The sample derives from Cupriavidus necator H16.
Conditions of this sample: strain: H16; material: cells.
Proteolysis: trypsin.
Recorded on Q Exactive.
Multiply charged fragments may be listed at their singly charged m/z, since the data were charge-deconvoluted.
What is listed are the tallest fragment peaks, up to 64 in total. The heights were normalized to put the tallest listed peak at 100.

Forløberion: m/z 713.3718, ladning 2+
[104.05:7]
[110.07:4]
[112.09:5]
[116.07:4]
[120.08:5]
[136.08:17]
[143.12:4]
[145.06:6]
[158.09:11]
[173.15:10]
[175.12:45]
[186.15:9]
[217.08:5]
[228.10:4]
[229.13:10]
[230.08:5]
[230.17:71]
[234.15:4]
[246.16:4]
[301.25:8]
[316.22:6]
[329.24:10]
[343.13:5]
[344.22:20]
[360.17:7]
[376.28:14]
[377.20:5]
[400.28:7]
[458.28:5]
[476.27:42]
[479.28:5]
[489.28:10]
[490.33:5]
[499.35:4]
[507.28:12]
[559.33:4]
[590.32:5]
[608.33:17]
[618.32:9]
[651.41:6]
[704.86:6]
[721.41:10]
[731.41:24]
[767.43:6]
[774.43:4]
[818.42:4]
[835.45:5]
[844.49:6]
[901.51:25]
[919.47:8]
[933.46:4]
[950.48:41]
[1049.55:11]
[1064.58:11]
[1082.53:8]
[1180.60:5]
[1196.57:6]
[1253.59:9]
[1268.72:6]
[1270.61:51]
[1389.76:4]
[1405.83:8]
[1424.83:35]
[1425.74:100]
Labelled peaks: 104.05 -> imm(M) | 112.09 -> imm(R-NH3) | 136.08 -> imm(Y) | 158.09 -> y1-NH3 | 175.12 -> y1 | 229.13 -> y2-NH3 | 230.17 -> whole tag | 246.16 -> y2 | 316.22 -> a1 | 344.22 -> b1 | 360.17 -> y3-NH3 | 377.20 -> y3 | 476.27 -> y4 | 479.28 -> a2 | 507.28 -> b2 | 590.32 -> b3-H2O | 608.33 -> b3 | 704.86 -> parent-NH3 2+ | 721.41 -> b4 | 818.42 -> y7 | 835.45 -> b5 | 919.47 -> y8 | 933.46 -> b6-NH3 | 950.48 -> b6 | 1049.55 -> b7 | 1082.53 -> y9 | 1180.60 -> b8 | 1425.74 -> parent
Potential peptides:
  [TMT6plex]-NYTINDVMAR (confidence 0.99)
Elemental formula: C58[13C]4H101N16[15N]O19S
Explained intensity: 59%
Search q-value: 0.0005
Protein: Leucine--tRNA ligase (leuS, Q0K707)
Taxon: Cupriavidus necator
Measured neutral mass: 1424.729 Da
Stretches of unproven order: none